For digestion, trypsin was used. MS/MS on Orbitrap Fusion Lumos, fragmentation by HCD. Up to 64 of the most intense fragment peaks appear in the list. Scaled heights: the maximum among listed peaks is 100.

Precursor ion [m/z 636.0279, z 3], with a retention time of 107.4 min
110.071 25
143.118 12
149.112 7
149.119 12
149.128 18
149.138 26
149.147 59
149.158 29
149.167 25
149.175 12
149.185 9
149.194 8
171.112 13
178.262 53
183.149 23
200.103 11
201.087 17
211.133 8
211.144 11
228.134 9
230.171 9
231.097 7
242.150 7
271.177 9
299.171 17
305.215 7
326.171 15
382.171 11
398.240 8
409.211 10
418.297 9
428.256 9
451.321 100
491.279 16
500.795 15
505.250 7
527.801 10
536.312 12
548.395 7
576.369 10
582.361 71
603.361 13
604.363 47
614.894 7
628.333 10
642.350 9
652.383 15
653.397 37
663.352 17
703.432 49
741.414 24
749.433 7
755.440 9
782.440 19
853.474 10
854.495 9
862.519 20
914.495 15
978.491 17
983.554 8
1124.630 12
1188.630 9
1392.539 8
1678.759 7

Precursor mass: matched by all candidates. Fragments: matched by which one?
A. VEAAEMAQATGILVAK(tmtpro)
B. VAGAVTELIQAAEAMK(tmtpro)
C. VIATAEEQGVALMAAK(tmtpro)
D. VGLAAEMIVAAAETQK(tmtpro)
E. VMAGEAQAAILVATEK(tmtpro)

B, i.e. VAGAVTELIQAAEAMK(tmtpro).

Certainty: almost certain
Ion assignments: {"a2": 143.12, "b2": 171.11, "int. AGA": 200.10, "b3": 228.13, "a4": 271.18, "b4": 299.17, "cleaved tag": 305.22, "b5": 398.24, "y1": 451.32, "y2": 582.36, "b7": 628.33, "y3": 653.40, "b8": 741.41, "y4": 782.44, "y5": 853.47, "b9": 854.50, "b12": 1124.63}